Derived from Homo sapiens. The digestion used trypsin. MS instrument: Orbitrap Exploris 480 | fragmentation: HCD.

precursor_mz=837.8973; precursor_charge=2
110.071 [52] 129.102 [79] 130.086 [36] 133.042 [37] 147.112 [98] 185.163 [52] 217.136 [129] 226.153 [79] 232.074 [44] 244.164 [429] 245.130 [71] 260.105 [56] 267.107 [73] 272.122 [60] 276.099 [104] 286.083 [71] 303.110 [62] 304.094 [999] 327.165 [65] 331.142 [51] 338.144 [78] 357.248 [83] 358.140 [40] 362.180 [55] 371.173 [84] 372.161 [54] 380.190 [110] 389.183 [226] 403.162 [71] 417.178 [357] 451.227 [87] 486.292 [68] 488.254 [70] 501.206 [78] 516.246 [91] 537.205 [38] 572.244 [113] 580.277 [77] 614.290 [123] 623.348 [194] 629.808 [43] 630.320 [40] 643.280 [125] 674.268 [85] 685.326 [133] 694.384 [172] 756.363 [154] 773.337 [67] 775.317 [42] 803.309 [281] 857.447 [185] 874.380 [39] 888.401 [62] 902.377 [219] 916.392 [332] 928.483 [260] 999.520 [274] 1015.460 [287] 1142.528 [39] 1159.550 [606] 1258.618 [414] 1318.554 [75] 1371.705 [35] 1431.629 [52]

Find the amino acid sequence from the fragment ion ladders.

For precursor m/z 837.8973 and charge 2+: neutral mass 1673.780 Da.

y series read C-terminus first; origin at water plus a proton (19.018):
y1 147.112: +128.094 = K
y2 244.164: +97.052 = P
y3 357.248: +113.084 = L/I
y4 486.292: +129.044 = E
y5 623.348: +137.056 = H
y6 694.384: +71.036 = A
y7 857.447: +163.063 = Y
y8 928.483: +71.036 = A
y9 999.520: +71.037 = A
y10 1159.550: +160.030 = C(+57.02)
y11 1258.618: +99.068 = V
y12 1371.705: +113.087 = L/I
End of the y ladder to MH+: 303.08 = a stretch that the mass alone does not identify

b-ion ladder, read starting at the N-terminus, from a single proton (1.007):
b 304.094: +303.087 = a stretch that the mass alone does not identify
b 417.178: +113.084 = L/I
b 516.246: +99.068 = V
b 1318.554: +802.308 = a stretch that the mass alone does not identify
b 1431.629: +113.075 = L/I
MH+ less water exceeds the last b ion by 225.15, corresponding to a gap that fits K + P (order open)

These steps get as far as <303.087>LVC(cam)AAYAHELPK, leaving the gaps open. L = Leu or Ile.

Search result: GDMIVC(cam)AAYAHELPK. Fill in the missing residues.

The gap of 303.087 is GDM, calculated 303.089.
The peptide's calculated mass is 1673.791 Da.

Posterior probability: 99%
Fragment annotation:
| m/z | ion |
|---|---|
| 304.094 | b3 |
| 1159.550 | y10 |
| 244.164 | y2 |
| 1258.618 | y11 |
| 417.178 | b4 |
| 999.520 | y9 |
| 928.483 | y8 |
| 389.183 | a4 |
| 623.348 | y5 |
| 857.447 | y7 |
| 694.384 | y6 |
| 217.136 | int(MI-28) |
| 380.190 | int(HEL) |
| 276.099 | a3 |
| 147.112 | y1 |
| 516.246 | b5 |
| 451.227 | int(AHEL) |
| 357.248 | y3 |
| 129.102 | y1-18 |
| 226.153 | y2-18 |
| 501.206 | int(YAHE) |
| 338.144 | int(AHE) |
| 580.277 | y10^2+ |
| 1318.554 | b12 |
| 267.107 | int(HE) |
| 286.083 | b3-18 |
| 245.130 | int(MI) |
| 488.254 | a5 |
| 486.292 | y4 |
| 303.110 | int(C(cam)AA) |
| 260.105 | int(VC(cam)) |
| 362.180 | int(HEL-18) |
| 1431.629 | b13 |
| 110.071 | Imm-H |
| 331.142 | int(VC(cam)A) |
| 232.074 | int(C(cam)A) |
| 629.808 | y11^2+ |
| 1142.528 | y10-17 |
| 133.042 | Imm-C(cam) |
| 130.086 | y1-17 |
| 1371.705 | y12 |